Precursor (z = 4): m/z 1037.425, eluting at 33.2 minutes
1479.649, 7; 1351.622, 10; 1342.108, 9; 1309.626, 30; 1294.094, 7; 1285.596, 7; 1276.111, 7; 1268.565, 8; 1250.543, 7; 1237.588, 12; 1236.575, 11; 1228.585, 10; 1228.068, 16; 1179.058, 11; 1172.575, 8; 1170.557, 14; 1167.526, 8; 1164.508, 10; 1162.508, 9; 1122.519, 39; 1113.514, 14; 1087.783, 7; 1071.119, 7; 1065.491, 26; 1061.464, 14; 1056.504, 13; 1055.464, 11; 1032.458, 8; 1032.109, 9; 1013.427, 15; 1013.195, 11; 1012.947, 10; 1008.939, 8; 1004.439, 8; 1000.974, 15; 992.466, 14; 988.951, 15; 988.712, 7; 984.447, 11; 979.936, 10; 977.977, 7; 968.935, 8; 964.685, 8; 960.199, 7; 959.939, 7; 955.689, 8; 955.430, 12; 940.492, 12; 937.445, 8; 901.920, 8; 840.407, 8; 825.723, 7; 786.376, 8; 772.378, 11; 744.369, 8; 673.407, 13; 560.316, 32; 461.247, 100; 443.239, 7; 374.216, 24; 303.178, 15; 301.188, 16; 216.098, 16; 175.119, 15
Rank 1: TGGIGDSRPPSFHPHAGGGSQENLDNDT[Phospho]ET[Phospho]DS[Phospho]LVSAQR (70%); else TGGIGDSRPPSFHPHAGGGS[Phospho]QENLDNDTET[Phospho]DS[Phospho]LVSAQR (10%)
Localization is not certain.
Measured neutral mass: 4145.671 Da
Marked peaks, assuming the first: 175.119: y1+, 303.178: y2+, 374.216: y3+, 461.247: y4+, 560.316: y5+, 673.407: y6+, 840.407: y7+, 955.430: y8+, 216.098: b3+, 744.369: b8+, 1172.575: b12+, 1309.626: b13+, 772.378: b15++, 1000.974: b21++, 1065.491: b22++, 1122.519: b23++, 1179.058: b24++, 786.376: b24+++, 1236.575: b25++, 1004.439: b29+++, 443.239: y4-H2O+, 1167.526: y10-H3PO4+, 992.466: b21-NH3++, 1056.504: b22-H2O++, 1113.514: b23-H2O++, 1170.557: b24-NH3++, 1228.068: b25-NH3++, 1342.108: b27-H2O++, 1012.947: prec-H3PO4++++, 1013.195: prec-H3PO4++++ 13C

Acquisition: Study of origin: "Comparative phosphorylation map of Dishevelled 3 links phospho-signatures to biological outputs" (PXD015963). The sample analysed here came from Homo sapiens. Sample conditions: strain: HEK293T; material: cells, anti-FLAG immunoprecipitate (DVL3 gel band); genotype: FLAG-DVL3 overexpression; treatment: NEK2 co-expression; extract: TiO2 phosphopeptide enrichment. Digestion protease: trypsin. Mass spectrometer LTQ Orbitrap Elite, fragmentation HCD.